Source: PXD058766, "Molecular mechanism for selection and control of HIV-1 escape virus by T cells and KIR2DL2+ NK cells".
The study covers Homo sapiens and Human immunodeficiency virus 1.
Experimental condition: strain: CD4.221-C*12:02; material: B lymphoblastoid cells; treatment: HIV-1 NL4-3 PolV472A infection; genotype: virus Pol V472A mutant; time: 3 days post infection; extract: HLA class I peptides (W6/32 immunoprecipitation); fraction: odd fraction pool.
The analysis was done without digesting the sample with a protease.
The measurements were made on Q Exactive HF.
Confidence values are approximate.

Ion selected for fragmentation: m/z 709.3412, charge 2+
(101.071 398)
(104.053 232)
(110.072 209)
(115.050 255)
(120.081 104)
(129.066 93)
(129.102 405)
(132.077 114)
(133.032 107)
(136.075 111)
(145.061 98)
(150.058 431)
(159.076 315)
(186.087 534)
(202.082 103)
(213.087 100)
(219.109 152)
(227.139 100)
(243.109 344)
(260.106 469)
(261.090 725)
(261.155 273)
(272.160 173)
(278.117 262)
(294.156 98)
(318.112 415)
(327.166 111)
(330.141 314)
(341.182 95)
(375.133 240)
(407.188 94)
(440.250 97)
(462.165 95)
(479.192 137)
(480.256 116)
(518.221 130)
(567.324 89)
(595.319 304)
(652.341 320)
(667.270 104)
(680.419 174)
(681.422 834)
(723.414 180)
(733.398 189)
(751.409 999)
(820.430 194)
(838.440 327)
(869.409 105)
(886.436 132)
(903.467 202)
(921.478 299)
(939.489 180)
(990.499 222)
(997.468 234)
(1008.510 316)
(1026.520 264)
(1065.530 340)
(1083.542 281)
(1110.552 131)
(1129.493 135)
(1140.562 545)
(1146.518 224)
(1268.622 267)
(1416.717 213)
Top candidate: SAISVHGVSTSGGQM - 99%
PTMs: none
Monoisotopic mass: 1416.6667 Da
Mass error: +0.8 ppm
Intensity explained: 73%
Bond coverage: 11 of 14
Protein match: Glucocorticoid receptor (NR3C1, P04150)
Organism: Homo sapiens
Measured neutral mass: 1416.668 Da
Peaks accounted for:
(101.071 398) "imm. Q"
(104.053 232) "imm. M"
(110.072 209) "imm. H"
(115.050 255) "int(GG)"
(120.081 104) "?"
(129.066 93) "?"
(129.102 405) "?"
(132.077 114) "?"
(133.032 107) "?"
(136.075 111) "?"
(145.061 98) "int(SG)"
(150.058 431) "y1"
(159.076 315) "b2"
(186.087 534) "int(GQ)"
(202.082 103) "int(SGG)"
(213.087 100) "?"
(219.109 152) "?"
(227.139 100) "?"
(243.109 344) "int(GGQ)"
(260.106 469) "y2-H2O"
(261.090 725) "y2-NH3"
(261.155 273) "?"
(272.160 173) "b3"
(278.117 262) "y2"
(294.156 98) "int(VHG)"
(318.112 415) "y3-NH3"
(327.166 111) "?"
(330.141 314) "int(SGGQ)"
(341.182 95) "b4-H2O"
(375.133 240) "y4-NH3"
(407.188 94) "?"
(440.250 97) "b5-H2O"
(462.165 95) "y5-NH3"
(479.192 137) "y5"
(480.256 116) "?"
(518.221 130) "?"
(567.324 89) "a6"
(595.319 304) "b6"
(652.341 320) "b7"
(667.270 104) "y7"
(680.419 174) "?"
(681.422 834) "?"
(723.414 180) "a8"
(733.398 189) "b8-H2O"
(751.409 999) "b8"
(820.430 194) "b9-H2O"
(838.440 327) "b9"
(869.409 105) "?"
(886.436 132) "?"
(903.467 202) "?"
(921.478 299) "b10-H2O"
(939.489 180) "b10"
(990.499 222) "?"
(997.468 234) "?"
(1008.510 316) "b11-H2O"
(1026.520 264) "b11"
(1065.530 340) "b12-H2O"
(1083.542 281) "b12"
(1110.552 131) "?"
(1129.493 135) "y12-NH3"
(1140.562 545) "b13"
(1146.518 224) "y12"
(1268.622 267) "b14"
(1416.717 213) "?"